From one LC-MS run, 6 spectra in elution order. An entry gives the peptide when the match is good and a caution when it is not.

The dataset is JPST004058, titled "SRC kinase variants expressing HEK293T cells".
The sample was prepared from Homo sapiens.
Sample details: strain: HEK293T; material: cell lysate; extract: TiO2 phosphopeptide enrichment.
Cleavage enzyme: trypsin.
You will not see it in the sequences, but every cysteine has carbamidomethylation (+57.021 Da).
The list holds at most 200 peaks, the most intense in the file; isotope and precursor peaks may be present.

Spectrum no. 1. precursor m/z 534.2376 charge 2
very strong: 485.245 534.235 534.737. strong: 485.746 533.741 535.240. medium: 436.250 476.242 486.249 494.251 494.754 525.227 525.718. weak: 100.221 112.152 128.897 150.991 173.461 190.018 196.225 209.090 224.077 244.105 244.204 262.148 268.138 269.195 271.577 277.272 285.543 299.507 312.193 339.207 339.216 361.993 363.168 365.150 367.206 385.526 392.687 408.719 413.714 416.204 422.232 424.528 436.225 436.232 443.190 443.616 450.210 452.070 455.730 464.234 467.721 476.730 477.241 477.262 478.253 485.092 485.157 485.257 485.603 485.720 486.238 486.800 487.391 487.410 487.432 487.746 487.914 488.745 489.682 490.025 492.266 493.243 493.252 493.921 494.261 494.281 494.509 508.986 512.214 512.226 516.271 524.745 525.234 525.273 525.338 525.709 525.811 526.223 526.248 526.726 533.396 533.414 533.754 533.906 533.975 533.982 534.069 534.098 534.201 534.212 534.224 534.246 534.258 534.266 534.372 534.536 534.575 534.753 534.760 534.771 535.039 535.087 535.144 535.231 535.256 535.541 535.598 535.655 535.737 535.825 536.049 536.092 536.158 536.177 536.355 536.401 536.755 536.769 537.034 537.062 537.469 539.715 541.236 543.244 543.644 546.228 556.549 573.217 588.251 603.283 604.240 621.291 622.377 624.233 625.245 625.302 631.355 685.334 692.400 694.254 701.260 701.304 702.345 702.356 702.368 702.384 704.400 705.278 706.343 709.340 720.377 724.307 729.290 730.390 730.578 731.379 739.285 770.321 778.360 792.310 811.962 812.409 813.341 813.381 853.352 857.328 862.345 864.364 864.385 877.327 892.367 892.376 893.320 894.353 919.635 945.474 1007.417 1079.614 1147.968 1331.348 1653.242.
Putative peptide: (pyro)-QRVSGNT(ph)SR
Estimated probability: 45%
Competing matches: (pyro)-QRVS(ph)GNTSR 30%; (pyro)-QRVSGNTS(ph)R 10%
The site of the modification is ambiguous.
Taxon: Homo sapiens
Fragment annotation, assuming the first:
y2: 262.148
b2: 268.138
a3: 339.216
b3: 367.206
b4-H2O: 436.232
precursor-H3PO4++: 485.245
b5-H2O: 493.252
precursor-H2O++: 525.227
precursor-NH3++: 525.718
precursor-NH3++ isotope: 526.223
y6-H3PO4: 603.283
b6: 625.302
y6: 701.260
y7-H3PO4: 702.356

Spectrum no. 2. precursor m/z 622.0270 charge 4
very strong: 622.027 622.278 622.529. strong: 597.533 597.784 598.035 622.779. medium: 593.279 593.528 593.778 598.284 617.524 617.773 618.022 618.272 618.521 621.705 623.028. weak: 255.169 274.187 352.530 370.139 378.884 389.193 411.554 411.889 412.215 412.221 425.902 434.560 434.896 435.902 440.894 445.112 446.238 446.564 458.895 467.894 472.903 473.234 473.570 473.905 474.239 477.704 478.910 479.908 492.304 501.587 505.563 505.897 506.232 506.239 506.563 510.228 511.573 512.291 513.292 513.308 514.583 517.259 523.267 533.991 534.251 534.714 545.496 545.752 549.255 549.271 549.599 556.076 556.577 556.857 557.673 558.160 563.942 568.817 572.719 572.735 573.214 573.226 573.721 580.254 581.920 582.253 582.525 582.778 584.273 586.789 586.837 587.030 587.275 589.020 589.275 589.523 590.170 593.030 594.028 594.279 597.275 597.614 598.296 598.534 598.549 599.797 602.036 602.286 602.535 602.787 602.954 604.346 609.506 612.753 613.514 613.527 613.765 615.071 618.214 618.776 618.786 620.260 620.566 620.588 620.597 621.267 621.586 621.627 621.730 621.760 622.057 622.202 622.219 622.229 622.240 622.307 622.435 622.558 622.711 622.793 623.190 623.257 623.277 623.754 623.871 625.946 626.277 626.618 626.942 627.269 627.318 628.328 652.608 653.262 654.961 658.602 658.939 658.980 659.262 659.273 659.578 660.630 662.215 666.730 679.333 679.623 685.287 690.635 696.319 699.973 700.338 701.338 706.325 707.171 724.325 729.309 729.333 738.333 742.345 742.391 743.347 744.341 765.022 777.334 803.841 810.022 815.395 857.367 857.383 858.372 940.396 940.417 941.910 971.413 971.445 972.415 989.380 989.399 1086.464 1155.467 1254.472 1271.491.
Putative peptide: RVPRPPEREDS(ph)DNDDDTHVR
Estimated probability: 90%
PTMs: phosphorylation on S11
Theoretical neutral mass: 2484.0779 Da
Taxon: Homo sapiens
Fragment annotation:
b4++: 255.169
y2: 274.187
b10+++: 411.554
b10+++ isotope: 411.889
b10+++ 2nd isotope: 412.221
y8-NH3++: 477.704
b4-NH3: 492.304
b12+++: 505.563
b12+++ isotope: 505.897
b12+++ 2nd isotope: 506.232
b12+++ 3rd isotope: 506.563
y4: 512.291
y4 isotope: 513.292
y9-H2O++: 534.714
b14+++: 581.920
b14+++ isotope: 582.253
precursor-H3PO4++++: 597.533
precursor-H3PO4++++ isotope: 597.784
precursor-H3PO4++++ 2nd isotope: 598.035
precursor-H3PO4++++ 3rd isotope: 598.284
precursor-H2O++++: 617.524
precursor-NH3++++: 617.773
precursor-NH3++++ isotope: 618.022
y10-H2O++: 618.214
precursor-NH3++++ 2nd isotope: 618.272
precursor-NH3++++ 3rd isotope: 618.521
b15+++: 620.260
b15+++ isotope: 620.597
precursor++++: 622.027
int. PERED: 627.269
y5: 627.318
b16+++: 658.602
b16+++ isotope: 658.939
b16+++ 2nd isotope: 659.273
y6-H2O: 724.325
y6: 742.345
y6 isotope: 743.347
y7: 857.367
y8: 971.413
y8 isotope: 972.415
y10-H3PO4: 1155.467

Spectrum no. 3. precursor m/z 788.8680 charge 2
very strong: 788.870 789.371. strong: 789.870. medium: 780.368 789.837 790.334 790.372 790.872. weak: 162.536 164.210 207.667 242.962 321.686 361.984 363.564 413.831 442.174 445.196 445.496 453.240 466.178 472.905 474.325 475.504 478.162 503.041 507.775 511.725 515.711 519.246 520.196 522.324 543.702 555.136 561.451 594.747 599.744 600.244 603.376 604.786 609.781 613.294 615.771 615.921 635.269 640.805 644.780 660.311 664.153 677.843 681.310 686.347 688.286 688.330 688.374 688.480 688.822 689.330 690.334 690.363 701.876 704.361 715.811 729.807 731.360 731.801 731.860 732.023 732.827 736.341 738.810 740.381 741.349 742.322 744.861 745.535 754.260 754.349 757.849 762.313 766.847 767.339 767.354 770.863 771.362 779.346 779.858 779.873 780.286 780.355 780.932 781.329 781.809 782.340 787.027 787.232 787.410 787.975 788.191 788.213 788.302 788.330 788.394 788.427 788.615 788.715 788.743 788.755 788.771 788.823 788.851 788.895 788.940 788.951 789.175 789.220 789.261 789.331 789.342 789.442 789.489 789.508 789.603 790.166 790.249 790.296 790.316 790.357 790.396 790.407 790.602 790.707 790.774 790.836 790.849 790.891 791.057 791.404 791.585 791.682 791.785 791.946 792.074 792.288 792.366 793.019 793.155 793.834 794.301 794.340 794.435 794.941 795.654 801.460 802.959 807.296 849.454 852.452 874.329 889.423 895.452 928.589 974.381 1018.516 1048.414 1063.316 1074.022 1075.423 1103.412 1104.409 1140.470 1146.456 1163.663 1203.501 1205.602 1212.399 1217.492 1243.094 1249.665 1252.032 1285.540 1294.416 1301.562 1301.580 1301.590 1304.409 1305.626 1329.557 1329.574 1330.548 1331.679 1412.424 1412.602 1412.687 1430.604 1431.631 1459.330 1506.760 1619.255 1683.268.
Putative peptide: AEGTTY(ph)RDELLTK
Estimated probability: 90%
PTMs: phosphorylation on Y6
Theoretical neutral mass: 1575.7182 Da
Taxon: Homo sapiens
Fragment annotation:
y4: 474.325
b9-NH3++: 543.702
b10-H2O++: 599.744
b10-H2O++ isotope: 600.244
y5: 603.376
y9++: 609.781
y10++: 660.311
y11++: 688.822
b12++: 715.811
precursor-H2O++: 779.858
precursor-H2O++ isotope: 780.355
precursor-NH3++: 780.368
b8: 974.381
b9: 1103.412
b9 isotope: 1104.409
a11: 1301.580
y10-H2O: 1301.590
b11: 1329.574
b12-H2O: 1412.602
b12: 1430.604

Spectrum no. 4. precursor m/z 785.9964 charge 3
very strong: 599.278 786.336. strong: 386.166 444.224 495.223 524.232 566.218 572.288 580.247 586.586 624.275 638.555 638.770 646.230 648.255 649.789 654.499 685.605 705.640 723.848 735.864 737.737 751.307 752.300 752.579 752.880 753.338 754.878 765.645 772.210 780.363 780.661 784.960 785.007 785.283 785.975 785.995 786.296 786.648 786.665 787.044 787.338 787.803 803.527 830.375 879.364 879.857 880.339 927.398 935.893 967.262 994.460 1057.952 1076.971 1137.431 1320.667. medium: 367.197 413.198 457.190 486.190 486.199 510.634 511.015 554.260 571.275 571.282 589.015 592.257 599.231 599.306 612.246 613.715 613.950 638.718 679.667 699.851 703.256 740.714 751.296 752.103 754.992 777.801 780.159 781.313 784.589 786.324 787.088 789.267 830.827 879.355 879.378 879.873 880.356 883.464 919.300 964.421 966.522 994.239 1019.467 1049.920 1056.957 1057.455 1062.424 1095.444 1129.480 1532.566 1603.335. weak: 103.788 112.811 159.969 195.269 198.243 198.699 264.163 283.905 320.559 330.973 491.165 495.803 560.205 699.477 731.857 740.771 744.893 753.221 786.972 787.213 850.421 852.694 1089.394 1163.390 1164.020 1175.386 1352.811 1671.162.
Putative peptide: DQQNLPY(ph)GVTPAS(ph)PSGHSQGR
Estimated probability: 45%
Competing matches: DQQNLPY(ph)GVT(ph)PASPSGHSQGR 20%; DQQNLPYGVT(ph)PAS(ph)PSGHSQGR 15%; anything else 20%
The site of the modification is ambiguous.
Fragment annotation, assuming the first:
y8++: 413.198
b4: 486.190
a5: 571.282
b5: 599.278
y6-NH3: 624.275
precursor-H3PO4+++: 753.338
precursor+++: 785.995
precursor+++ isotope: 786.324
y16-H3PO4++: 830.375
y15++: 830.827
y16++: 879.355
y17-NH3++: 927.398
y17++: 935.893
y19++: 1056.957
y19++ isotope: 1057.455
b9: 1095.444

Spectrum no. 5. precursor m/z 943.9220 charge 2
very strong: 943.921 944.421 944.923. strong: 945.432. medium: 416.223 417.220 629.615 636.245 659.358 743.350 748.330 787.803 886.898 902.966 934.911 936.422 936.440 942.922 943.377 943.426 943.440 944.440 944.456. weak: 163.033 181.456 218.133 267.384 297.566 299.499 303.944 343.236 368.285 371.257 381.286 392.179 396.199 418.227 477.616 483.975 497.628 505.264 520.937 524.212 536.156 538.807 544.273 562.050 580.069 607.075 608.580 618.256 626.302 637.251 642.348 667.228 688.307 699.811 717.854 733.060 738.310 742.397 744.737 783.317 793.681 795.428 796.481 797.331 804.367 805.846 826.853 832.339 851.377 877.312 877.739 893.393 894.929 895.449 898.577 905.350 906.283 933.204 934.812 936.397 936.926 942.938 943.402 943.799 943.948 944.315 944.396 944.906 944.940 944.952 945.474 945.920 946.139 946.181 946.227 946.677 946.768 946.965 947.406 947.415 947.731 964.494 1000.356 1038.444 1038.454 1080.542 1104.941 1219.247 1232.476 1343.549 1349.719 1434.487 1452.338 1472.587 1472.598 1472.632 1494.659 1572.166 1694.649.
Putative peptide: YLDEDTIY(ph)HLQPSGR
Estimated probability: 90%
PTMs: phosphorylation on Y8
Theoretical neutral mass: 1885.8248 Da
Taxon: Homo sapiens
Fragment annotation:
b3: 392.179
y4: 416.223
y5: 544.273
y10++: 626.302
b5: 636.245
b5 isotope: 637.251
y12++: 748.330
y13-NH3++: 797.331
y13++: 805.846
precursor-H3PO4++: 894.929
precursor-H2O++: 934.911
precursor++: 943.921
b10: 1343.549

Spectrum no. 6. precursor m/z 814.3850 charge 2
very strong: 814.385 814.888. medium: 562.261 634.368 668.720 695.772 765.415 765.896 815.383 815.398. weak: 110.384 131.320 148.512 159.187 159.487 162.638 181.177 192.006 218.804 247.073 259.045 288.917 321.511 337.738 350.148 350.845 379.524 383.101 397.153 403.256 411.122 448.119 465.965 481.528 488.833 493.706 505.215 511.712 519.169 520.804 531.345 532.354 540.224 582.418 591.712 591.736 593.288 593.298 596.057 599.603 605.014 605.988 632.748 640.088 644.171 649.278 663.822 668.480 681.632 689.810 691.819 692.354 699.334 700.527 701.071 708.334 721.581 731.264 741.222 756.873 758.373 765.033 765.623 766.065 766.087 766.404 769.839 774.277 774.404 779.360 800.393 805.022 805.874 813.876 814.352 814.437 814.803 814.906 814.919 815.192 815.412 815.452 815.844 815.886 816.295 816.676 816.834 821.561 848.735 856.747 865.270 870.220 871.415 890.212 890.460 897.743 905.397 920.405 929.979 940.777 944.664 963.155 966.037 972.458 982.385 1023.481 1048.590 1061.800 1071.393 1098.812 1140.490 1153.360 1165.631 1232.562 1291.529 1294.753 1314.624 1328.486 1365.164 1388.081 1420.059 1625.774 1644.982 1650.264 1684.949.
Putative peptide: DMES(ph)PTKLDVTLAK
Estimated probability: 65%
Competing matches: DMESPT(ph)KLDVTLAK 20%
The site of the modification is ambiguous.
Taxon: Homo sapiens
Fragment annotation, assuming the first:
b2: 247.073
y5: 531.345
b11++: 649.278
b13-H3PO4++: 692.354
b6: 741.222
y13++: 756.873
precursor-NH3++: 805.874
precursor++: 814.385
precursor++ isotope: 814.888
b8: 982.385